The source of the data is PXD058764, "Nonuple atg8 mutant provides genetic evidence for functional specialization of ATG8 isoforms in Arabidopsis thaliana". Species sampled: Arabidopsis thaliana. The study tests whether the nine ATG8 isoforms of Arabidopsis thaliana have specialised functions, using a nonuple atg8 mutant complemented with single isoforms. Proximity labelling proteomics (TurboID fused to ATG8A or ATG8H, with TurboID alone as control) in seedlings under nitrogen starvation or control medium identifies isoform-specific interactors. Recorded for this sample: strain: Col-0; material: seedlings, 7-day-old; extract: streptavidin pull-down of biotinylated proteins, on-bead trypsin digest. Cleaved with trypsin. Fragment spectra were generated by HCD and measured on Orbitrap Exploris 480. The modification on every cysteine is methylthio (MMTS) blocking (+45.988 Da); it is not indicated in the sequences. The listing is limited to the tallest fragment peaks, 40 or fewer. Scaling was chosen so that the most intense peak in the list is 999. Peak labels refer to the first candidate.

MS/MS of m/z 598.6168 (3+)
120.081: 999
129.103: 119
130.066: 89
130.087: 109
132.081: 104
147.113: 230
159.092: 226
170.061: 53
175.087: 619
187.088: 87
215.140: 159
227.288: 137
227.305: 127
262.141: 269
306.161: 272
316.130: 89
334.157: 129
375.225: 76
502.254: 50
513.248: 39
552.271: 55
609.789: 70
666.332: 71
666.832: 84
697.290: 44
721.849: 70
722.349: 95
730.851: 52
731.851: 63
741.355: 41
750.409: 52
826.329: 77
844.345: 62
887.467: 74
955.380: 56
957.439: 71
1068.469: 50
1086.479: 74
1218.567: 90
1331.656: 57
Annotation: [(120.081, "F immonium"), (129.103, "y1-H2O+"), (130.087, "y1-NH3+"), (147.113, "y1+"), (159.092, "W immonium"), (262.141, "y2+"), (306.161, "a2+"), (316.130, "int WE"), (334.157, "b2+"), (375.225, "y3+"), (513.248, "int HDFL"), (552.271, "y9++"), (609.789, "y10++"), (666.332, "y11++"), (666.832, "y11++ isotope"), (721.849, "y12-H2O++"), (722.349, "y12-H2O++ isotope"), (730.851, "y12++"), (750.409, "y6+"), (887.467, "y7+"), (1218.567, "y10+"), (1331.656, "y11+")]
Best hit: FWELDTDHDFLIDK (0.99)
Modified residues: none
Chemical formula: C84H116N18O26
Theoretical neutral mass: 1792.8308 Da
Matched intensity: 63%
Bond coverage: 9 of 13
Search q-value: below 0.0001